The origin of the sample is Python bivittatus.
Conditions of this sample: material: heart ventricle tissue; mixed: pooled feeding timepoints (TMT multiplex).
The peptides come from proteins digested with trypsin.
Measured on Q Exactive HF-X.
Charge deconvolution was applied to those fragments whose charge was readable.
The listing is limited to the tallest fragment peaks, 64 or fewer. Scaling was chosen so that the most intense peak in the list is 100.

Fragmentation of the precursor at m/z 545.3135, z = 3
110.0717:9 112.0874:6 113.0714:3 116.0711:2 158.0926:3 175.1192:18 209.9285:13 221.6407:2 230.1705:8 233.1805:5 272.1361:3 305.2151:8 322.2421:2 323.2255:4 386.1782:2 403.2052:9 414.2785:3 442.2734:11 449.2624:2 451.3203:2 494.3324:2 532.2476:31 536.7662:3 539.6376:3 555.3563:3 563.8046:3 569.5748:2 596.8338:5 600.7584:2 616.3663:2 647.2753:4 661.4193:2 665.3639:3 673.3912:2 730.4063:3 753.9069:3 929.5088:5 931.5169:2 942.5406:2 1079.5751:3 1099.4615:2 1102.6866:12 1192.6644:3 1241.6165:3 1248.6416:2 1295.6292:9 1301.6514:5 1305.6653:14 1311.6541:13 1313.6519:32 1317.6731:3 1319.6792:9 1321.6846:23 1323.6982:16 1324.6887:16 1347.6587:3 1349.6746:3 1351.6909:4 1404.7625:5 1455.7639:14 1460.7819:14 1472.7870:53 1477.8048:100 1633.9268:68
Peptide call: [TMTpro]-HLK[TMTpro]DENNR
Confidence in the match: almost certain, 99%
Modified residues: a TMTpro tag on the N-terminus and a TMTpro tag on K3
Chemical formula: C57[13C]14H118N18[15N]4O21
Error: -0.4 ppm
Share of listed intensity explained: 35%
Neutral mass: 1632.919 Da
Order not fixed by the main ion series: none
Interpreted peaks: 110.0717 immonium H | 112.0874 immonium R-NH3 | 158.0926 y1-NH3 | 175.1192 y1 | 221.6407 b1(2+) | 272.1361 y2-NH3 | 305.2151 cleaved tag | 386.1782 y3-NH3 | 403.2052 y3 | 414.2785 a1 | 442.2734 b1 | 494.3324 b3(2+) | 532.2476 y4 | 539.6376 precursor-NH3(3+) | 555.3563 b2 | 596.8338 y7(2+) | 616.3663 b5(2+) | 647.2753 y5 | 661.4193 int(LK[TMTpro]D) | 673.3912 b6(2+) | 730.4063 b7(2+) | 1079.5751 y6 | 1102.6866 b4 | 1192.6644 y7 | 1633.9268 precursor